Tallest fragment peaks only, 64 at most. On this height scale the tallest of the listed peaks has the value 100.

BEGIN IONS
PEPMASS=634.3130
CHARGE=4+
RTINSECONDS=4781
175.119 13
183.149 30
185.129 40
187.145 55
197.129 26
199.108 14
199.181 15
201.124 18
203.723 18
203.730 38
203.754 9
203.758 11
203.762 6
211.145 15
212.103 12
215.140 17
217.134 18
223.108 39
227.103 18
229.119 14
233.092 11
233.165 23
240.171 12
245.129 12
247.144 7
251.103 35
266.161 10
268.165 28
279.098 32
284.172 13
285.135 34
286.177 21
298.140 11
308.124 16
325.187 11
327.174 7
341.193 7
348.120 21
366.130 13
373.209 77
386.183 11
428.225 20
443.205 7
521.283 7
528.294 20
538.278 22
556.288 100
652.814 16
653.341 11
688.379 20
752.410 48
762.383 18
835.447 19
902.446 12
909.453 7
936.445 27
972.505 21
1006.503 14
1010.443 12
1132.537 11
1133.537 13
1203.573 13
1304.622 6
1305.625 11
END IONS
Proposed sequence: FHTGLPVYDSITAC[Carbamidomethyl]HFFISGHK
Reliability: very high
PTMs: carbamidomethylation on C14 | Precursor mass error: +0.6 ppm | Backbone bonds with an ion: 15 of 21 | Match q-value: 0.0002 | Neutral mass: 2533.223 Da | Residues whose order the peaks leave open: F1-H2, Y8-I11, F17-I18, H21-K22
Ions assigned: b5 at 556.288; internal SITA at 373.209; b7 at 752.410; b2 at 285.135; internal GLP at 268.165; b5-H2O at 538.278; internal YDS-H2O at 348.120; internal ITA at 286.177; y8 at 972.505; y6 at 688.379; a5 at 528.294; y4 at 428.225; y7 at 835.447; y11++ at 652.814; y2 at 284.172; y10 at 1203.573; internal YDS at 366.130; y9 13C at 1133.537; y9 at 1132.537; b3 at 386.183; b6 at 653.341; y2-H2O at 266.161; y3 at 341.193; b4 at 443.205; b6++ at 327.174; y11 at 1304.622

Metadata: Digestion was done with trypsin. Source instrument: Q Exactive.